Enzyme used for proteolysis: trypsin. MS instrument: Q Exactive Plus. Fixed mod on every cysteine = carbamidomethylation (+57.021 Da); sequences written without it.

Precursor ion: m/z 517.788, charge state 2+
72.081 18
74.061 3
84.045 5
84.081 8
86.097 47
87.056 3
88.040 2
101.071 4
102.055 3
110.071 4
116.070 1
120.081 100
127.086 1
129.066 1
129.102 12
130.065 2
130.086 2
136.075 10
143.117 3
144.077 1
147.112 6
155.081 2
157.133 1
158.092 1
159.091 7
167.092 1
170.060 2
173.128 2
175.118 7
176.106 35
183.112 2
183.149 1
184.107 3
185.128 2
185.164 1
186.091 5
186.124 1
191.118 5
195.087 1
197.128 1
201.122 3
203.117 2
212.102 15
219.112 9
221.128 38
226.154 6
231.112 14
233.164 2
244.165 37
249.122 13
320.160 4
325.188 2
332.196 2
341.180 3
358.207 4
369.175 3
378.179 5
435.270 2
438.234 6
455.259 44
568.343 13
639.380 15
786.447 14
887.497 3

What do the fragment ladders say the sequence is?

Neutral precursor mass: 1033.561 Da, from m/z 517.788 at charge 2+.

y ions in order from the C-terminus, measured from water plus a proton (19.018):
y1 147.112: +128.094 = K
y2 244.165: +97.053 = P
y3 358.207: +114.042 = N
y4 455.259: +97.052 = P
y5 568.343: +113.084 = L/I
y6 639.380: +71.037 = A
y7 786.447: +147.067 = F
y8 887.497: +101.050 = T
From the last y ion up to MH+: 147.07 = F

The peptide that matches is FTFALPNPK, with a calculated mass of 1033.560 Da. Caveat: nothing in these steps tells L from I.

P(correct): 99%
Peak annotations:
- 74.061: imm T
- 84.081: imm K-NH3
- 86.097: imm L/I
- 87.056: imm N
- 120.081: imm F
- 129.102: y(1)-H2O
- 130.086: y(1)-NH3
- 147.112: y(1)
- 157.133: int. AL-CO
- 184.107: int. PN-CO
- 185.128: int. AL
- 191.118: int. FA-CO
- 212.102: int. PN
- 219.112: int. FA
- 221.128: a(2)
- 226.154: y(2)-H2O
- 231.112: b(2)-H2O
- 244.165: y(2)
- 249.122: b(2)
- 320.160: int. TFA
- 325.188: int. LPN
- 332.196: int. FAL
- 341.180: y(3)-NH3
- 358.207: y(3)
- 378.179: b(3)-H2O
- 438.234: y(4)-NH3
- 455.259: y(4)
- 568.343: y(5)
- 639.380: y(6)
- 786.447: y(7)
- 887.497: y(8)